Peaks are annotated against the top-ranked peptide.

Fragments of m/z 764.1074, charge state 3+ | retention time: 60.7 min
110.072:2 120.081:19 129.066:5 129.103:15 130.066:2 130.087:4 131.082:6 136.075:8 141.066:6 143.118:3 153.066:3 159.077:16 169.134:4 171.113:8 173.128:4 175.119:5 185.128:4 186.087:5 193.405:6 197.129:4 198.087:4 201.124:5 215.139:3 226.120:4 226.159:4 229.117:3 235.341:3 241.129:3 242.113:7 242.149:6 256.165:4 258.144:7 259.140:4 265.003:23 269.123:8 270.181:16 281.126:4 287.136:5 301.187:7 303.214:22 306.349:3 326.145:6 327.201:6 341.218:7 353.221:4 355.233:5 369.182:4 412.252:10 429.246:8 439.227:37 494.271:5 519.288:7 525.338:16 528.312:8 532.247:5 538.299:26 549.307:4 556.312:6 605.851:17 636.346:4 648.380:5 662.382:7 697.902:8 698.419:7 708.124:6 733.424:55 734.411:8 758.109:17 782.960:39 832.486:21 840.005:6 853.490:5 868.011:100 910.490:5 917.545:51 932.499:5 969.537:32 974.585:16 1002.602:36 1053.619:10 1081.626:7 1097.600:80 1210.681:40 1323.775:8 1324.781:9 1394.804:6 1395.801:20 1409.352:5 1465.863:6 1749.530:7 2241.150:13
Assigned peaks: 303.214: y2 +RK, 519.288: y4 +TD, 733.424: y6 +TI, 832.486: y7 +V, 969.537: y8 +H, 1097.600: y10 +GA, 549.307: y10++, 1210.681: y11 +L, 605.851: y11++, 1323.775: y12 +L, 662.382: y12++, 1394.804: y13 +A, 697.902: y13++, 1465.863: y14 +A, 782.960: y15++ +V, 868.011: y17++ +GI, 917.545: y18++ +V, 1002.602: y20++ +GL, 1081.626: y22++ +GT, 129.066: b2 +GA, 186.087: b3 +G, 287.136: b4 +T, 556.312: b7 +GLV, 129.103: y1-H2O, 130.087: y1-NH3, 269.123: b4-H2O, 326.145: b5-H2O, 439.227: b6-H2O, 538.299: b7-H2O, 259.140: a4, 528.312: a7, 758.109: prec-H2O+++, 131.082: internal-GT-CO, 141.066: internal-GT-H2O, 143.118: internal-GL-CO, 159.077: internal-GT, 171.113: internal-GL, 173.128: internal-VT-CO, 185.128: internal-AL, 197.129: internal-TI-H2O, 201.124: internal-VT, 215.139: internal-TI, 242.149: internal-VAA, 256.165: internal-AAL, 270.181: internal-GLV, 327.201: internal-GLVG, 341.218: internal-GIVA, 355.233: internal-IVAA, 110.072: imm. H, 1324.781: y12 isotope
Proposed peptide: GAGTGLVGIVAALLGAHVTITDRK 99%
Modifications: none | Monoisotopic mass: 2289.3169 Da | Precursor error: -7.2 ppm | Explained intensity: 73% | Protein match: Protein N-lysine methyltransferase METTL21A (METTL21A, Q8WXB1) | Location: 73-96 | Measured neutral mass: 2289.300 Da | Residues the ladder does not order: G1-A2, G5-L6, G8-I9, G15-A16, T19-I20, T21-D22, R23-K24

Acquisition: Source organism: Homo sapiens. The fragmentation method was HCD.